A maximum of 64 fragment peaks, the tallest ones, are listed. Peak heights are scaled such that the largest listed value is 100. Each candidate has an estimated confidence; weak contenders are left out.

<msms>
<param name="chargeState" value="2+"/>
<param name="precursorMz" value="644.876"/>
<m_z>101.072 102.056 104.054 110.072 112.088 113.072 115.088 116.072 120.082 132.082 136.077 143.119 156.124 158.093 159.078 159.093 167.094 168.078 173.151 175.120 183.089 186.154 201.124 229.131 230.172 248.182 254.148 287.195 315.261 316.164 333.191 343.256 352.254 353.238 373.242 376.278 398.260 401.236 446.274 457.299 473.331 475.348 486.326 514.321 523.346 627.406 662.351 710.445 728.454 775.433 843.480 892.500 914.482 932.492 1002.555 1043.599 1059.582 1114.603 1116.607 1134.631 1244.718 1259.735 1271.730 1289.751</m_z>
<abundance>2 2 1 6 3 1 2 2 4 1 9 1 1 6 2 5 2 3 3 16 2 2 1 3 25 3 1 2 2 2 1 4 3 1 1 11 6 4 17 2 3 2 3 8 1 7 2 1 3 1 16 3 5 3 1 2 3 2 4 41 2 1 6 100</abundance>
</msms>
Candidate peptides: {"(tmt)-GNLLTDLSAR": "99%"}
PTMs: a TMT 6/10/11-plex tag on the N-terminus; Formula: C52[13C]4H98N15[15N]O18; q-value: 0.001; Protein: Acetylglutamate kinase (argB, Q0KF61); Position in protein: 235-244; Stretches of unproven order: none
Annotated peaks:
112.088  immonium R-NH3
158.093  y1-NH3
175.120  y1
229.131  y2-NH3
230.172  tag ion
287.195  b1
316.164  y3-NH3
333.191  y3
373.242  a2
401.236  b2
446.274  y4
486.326  a3
514.321  b3
627.406  b4
662.351  y6
710.445  b5-H2O
728.454  b5
775.433  y7
843.480  b6
1002.555  y9
1043.599  b8

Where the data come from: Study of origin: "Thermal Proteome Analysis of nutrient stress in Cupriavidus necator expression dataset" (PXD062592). Taxon: Cupriavidus necator H16. Protease: trypsin. Data acquired on Q Exactive. Charge deconvolution was applied to those fragments whose charge was readable.